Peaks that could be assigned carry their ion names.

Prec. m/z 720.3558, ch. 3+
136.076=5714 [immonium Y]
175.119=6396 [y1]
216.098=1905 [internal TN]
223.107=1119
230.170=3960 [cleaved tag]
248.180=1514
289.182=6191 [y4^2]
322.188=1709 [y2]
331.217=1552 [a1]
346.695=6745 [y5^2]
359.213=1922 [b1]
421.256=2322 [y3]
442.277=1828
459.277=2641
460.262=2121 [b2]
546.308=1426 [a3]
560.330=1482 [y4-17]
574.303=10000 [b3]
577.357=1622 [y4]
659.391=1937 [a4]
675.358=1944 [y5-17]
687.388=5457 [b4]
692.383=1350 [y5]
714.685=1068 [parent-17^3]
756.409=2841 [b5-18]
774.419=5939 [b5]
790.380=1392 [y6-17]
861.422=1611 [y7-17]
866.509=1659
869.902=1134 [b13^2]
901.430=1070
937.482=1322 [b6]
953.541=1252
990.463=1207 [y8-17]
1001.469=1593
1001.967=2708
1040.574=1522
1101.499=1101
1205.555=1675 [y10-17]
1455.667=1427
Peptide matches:
1. [TMT6plex]-ETNISYSQEADDRVFR (99%)
Modifications: a TMT 6/10/11-plex tag on the N-terminus | Formula: C89[13C]4H144N25[15N]O33 | Calculated monoisotopic mass: 2158.0494 Da | Mass error: -1.8 ppm | Cleavages seen: 11 of 15 | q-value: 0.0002 | Species: Homo sapiens | Measured neutral mass: 2158.046 Da

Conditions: Biological source: Homo sapiens. Sample details: material: lung tissue; clinical group: never-smoker lung adenocarcinoma without EGFR or ALK alteration; extract: tryptic peptides, high-pH reversed-phase fraction, global proteome; fraction: 13. The peptides result from digestion with trypsin. Acquisition details: instrument Q Exactive, fragmentation HCD.